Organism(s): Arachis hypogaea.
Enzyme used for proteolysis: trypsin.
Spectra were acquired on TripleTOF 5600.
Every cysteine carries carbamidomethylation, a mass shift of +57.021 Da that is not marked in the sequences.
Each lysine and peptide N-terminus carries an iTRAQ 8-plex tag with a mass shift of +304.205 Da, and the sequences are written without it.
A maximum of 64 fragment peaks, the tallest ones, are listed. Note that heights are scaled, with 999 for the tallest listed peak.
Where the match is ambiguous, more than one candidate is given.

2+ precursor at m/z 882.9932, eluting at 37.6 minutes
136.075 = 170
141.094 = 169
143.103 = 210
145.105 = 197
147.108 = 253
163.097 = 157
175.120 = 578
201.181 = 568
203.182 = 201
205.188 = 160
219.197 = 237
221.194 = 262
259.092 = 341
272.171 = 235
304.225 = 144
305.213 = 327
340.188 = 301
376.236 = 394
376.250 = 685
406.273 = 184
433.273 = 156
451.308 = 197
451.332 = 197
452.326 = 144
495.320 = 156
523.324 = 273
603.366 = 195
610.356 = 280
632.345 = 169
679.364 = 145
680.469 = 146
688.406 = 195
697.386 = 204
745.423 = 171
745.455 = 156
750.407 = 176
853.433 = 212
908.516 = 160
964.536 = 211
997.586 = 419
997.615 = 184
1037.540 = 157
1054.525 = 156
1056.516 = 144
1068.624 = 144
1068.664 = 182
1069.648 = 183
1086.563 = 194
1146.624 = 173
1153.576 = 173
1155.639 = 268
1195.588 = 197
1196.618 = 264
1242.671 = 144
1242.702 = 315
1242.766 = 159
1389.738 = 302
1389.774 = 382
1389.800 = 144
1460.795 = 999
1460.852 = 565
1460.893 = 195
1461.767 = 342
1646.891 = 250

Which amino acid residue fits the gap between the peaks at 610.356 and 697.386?
The peaks are 87.030 apart, matching serine (S) with residue mass 87.032.

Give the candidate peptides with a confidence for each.
- AFSSAPVISLAIER: confident, 99%

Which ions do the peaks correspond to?
y1 = 175.120, y6 = 688.406, y9 = 997.615, y10 = 1068.624, y11 = 1155.639, y12 = 1242.702, y13 = 1389.774, b1 = 376.250, b2 = 523.324, b3 = 610.356, b4 = 697.386, b7 = 964.536, b4-18 = 679.364, b5-18 = 750.407, b9-18 = 1146.624, a2 = 495.320, intact tag = 305.213